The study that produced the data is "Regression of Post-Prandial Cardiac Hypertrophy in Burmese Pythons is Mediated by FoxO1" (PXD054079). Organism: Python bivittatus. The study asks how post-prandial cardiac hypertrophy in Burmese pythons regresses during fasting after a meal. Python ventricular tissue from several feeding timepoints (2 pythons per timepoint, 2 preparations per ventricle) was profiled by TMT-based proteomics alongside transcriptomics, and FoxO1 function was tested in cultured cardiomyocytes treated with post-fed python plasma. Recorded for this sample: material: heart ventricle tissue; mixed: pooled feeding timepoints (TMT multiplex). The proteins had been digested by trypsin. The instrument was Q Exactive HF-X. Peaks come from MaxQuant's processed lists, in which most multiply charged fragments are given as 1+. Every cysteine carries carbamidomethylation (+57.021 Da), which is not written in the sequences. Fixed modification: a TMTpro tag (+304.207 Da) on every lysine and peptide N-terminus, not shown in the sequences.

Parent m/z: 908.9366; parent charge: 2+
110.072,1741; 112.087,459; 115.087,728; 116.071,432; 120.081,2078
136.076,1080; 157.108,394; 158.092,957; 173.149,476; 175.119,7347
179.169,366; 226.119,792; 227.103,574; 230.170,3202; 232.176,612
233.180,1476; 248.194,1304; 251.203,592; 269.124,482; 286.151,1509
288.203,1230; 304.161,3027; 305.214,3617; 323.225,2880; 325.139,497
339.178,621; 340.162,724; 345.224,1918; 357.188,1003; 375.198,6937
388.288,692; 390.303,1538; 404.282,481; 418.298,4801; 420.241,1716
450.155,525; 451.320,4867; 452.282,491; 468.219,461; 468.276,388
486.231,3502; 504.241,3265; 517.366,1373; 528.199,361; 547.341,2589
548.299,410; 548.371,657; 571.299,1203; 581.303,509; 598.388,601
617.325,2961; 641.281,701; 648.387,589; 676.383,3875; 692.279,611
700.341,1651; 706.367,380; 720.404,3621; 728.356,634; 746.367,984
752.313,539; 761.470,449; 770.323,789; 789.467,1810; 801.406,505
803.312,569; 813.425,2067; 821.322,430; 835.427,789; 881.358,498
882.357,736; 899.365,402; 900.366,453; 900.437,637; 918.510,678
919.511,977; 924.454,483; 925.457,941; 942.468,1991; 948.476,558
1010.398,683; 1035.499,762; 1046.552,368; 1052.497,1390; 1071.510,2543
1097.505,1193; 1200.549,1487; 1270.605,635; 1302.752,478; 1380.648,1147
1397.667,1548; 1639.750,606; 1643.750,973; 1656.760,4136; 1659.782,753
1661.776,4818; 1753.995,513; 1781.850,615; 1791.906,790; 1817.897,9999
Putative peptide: IEELEEELEAER, carrying an aluminium ion in place of three protons (+23.958 Da) at an undetermined site - possible, 45% or IEELEEEIEAER, carrying an aluminium ion in place of three protons (+23.958 Da) at an undetermined site - possible, 45%
The I/L forms fit the peaks equally well.
Explained peaks, assuming the first:
m/z 112.09: Imm-R-17
m/z 157.11: y(1)-18
m/z 158.09: y(1)-17
m/z 175.12: y(1)
m/z 286.15: y(2)-18
m/z 304.16: y(2)
m/z 305.21: cleaved tag
m/z 357.19: y(3)-18
m/z 375.20: y(3)
m/z 390.30: a(1)
m/z 418.30: b(1)
m/z 486.23: y(4)-18
m/z 504.24: y(4)
m/z 547.34: b(2)
m/z 617.33: y(5)
m/z 648.39: a(3)
m/z 676.38: b(3)
m/z 728.36: y(6)-18
m/z 746.37: y(6)
m/z 761.47: a(4)
m/z 789.47: b(4)
m/z 881.36: y(7)-18
m/z 899.37: y(7)
m/z 900.37: y(7)+i
m/z 918.51: b(5)
m/z 1010.40: y(8)-18
m/z 1071.51: b(6)
m/z 1200.55: b(7)